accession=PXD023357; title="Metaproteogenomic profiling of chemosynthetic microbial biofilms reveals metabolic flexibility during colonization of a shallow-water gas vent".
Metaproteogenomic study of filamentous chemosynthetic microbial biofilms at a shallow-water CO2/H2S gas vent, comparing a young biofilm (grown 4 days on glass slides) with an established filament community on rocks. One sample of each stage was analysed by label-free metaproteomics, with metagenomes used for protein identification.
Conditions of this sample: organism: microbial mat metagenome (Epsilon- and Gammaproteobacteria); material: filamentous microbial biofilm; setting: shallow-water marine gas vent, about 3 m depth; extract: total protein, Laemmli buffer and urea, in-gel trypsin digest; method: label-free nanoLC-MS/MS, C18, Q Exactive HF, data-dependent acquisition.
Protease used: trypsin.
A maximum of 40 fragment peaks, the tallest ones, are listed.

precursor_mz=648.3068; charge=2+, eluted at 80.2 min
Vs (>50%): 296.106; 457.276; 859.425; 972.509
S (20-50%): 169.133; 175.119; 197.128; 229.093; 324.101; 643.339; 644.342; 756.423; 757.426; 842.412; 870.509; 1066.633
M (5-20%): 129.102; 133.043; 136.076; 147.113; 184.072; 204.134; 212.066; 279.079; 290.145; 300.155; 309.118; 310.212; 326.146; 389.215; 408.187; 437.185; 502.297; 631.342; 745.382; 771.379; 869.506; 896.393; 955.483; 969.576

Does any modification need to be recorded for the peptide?
Yes, the peptide carries carbamidomethylation on C1.

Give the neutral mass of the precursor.
1294.599 Da, calculated as (m/z − 1.00728) × 2.

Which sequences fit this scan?
1) C[Carbamidomethyl]YLNNELVDR, 0.99

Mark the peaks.
* 133.043 = a1+
* 136.076 = Imm-Y
* 175.119 = y1+
* 229.093 = internal NN
* 290.145 = y2+
* 296.106 = a2+
* 324.101 = b2+
* 389.215 = y3+
* 437.185 = b3+
* 502.297 = y4+
* 631.342 = y5+
* 745.382 = y6+
* 859.425 = y7+
* 955.483 = y8-NH3+
* 972.509 = y8+

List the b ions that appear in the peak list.
b2 and b3.

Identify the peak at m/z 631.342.
Ion: y5+. m/z: 631.342. Corresponds to the last 5 residues (ELVDR), charge 1+.

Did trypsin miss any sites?
No, none.

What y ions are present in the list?
y1, y2, y3, y4, y5, y6, y7 and y8.